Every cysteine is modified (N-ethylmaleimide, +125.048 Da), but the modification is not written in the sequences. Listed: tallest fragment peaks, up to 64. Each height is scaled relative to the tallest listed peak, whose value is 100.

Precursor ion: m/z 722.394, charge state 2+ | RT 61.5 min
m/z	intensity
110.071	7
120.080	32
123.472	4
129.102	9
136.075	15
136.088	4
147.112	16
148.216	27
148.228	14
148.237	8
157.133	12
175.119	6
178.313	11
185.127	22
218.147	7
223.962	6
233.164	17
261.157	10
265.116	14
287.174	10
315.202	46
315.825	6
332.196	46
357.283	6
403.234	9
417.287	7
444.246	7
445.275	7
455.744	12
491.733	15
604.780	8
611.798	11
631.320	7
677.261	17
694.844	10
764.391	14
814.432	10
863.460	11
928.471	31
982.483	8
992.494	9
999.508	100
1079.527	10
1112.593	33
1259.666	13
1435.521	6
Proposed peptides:
#1 LAFIANEQLEPAK [near certain]
Modifications: none
Calculated monoisotopic mass: 1442.7769 Da
Intensity explained: 62%
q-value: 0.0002
From protein: Proteophosphoglycan 5 (FGENESH: predicted gene_1.325, A0A0K3C4D8)
Measured neutral mass: 1442.773 Da
Residues whose order the peaks leave open: L1-A2, E7-L9
Peak assignments:
999.51,y9
332.20,b3
315.20,y3
1112.59,y10
120.08,imm(F)
928.47,y8
185.13,b2
233.16,internal FI-CO
147.11,y1
1259.67,y11
157.13,a2
261.16,internal FI
814.43,y7
129.10,y1-H2O
403.23,internal AFIA
982.48,y9-NH3
445.28,b4
444.25,y4
218.15,y2
417.29,a4

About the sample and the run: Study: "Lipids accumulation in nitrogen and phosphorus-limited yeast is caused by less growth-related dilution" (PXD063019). Organisms in this study: Yarrowia lipolytica and Rhodotorula toruloides. Recorded for this sample: strain: IFO0880; material: cells; method: label-free data-dependent acquisition, Orbitrap Fusion Lumos. Digestion: trypsin. Fragmentation method: HCD.